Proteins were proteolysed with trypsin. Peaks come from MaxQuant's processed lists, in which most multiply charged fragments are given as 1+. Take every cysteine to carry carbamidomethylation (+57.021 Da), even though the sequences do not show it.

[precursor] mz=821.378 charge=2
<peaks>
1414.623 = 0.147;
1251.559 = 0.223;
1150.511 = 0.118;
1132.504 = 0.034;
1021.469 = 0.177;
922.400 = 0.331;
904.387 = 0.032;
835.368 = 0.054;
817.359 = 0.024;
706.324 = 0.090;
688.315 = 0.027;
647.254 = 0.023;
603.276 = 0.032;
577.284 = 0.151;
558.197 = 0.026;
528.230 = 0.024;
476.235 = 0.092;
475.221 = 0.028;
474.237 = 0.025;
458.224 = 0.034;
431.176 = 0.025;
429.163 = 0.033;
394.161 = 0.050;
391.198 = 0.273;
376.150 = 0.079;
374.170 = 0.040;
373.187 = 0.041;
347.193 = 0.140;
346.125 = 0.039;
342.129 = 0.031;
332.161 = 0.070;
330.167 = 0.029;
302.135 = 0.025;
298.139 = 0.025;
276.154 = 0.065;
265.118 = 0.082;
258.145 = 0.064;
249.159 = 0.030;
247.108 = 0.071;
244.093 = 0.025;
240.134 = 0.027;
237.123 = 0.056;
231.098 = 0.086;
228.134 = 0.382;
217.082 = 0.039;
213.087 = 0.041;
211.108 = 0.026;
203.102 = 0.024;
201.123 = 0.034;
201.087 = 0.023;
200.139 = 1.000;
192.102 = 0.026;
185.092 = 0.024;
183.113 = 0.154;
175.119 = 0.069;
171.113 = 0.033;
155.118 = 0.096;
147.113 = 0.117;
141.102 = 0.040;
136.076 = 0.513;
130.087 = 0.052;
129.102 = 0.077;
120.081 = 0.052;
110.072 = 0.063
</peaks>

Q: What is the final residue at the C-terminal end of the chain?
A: Lysine [K].

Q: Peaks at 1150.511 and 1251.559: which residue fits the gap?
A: The step is 101.048; threonine (T) has residue mass 101.048 and matches it.

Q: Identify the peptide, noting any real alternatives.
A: NLYTEVSEETEAEK (prob. 99%)

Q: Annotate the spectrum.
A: 129.102 y1-18; 130.087 y1-17; 136.076 imm. Y; 147.113 y1; 200.139 a2; 201.087 int. EA; 203.102 int. TE-28; 211.108 b2-17; 213.087 int. TE-18; 217.082 int. SE; 228.134 b2; 231.098 int. TE; 237.123 int. YT-28; 247.108 int. YT-18; 258.145 y2-18; 265.118 int. YT; 276.154 y2; 302.135 int. TEA; 330.167 y3-17; 346.125 int. SEE; 347.193 y3; 373.187 b3-18; 374.170 b3-17; 376.150 int. YTE-18; 391.198 b3; 394.161 int. YTE; 431.176 int. ETEA; 458.224 y4-18; 474.237 b4-18; 475.221 b4-17; 476.235 y4; 577.284 y5; 603.276 b5-18; 688.315 y6-18; 706.324 y6; 817.359 y7-18; 835.368 y7; 904.387 y8-18; 922.400 y8; 1021.469 y9; 1132.504 y10-18; 1150.511 y10; 1251.559 y11; 1414.623 y12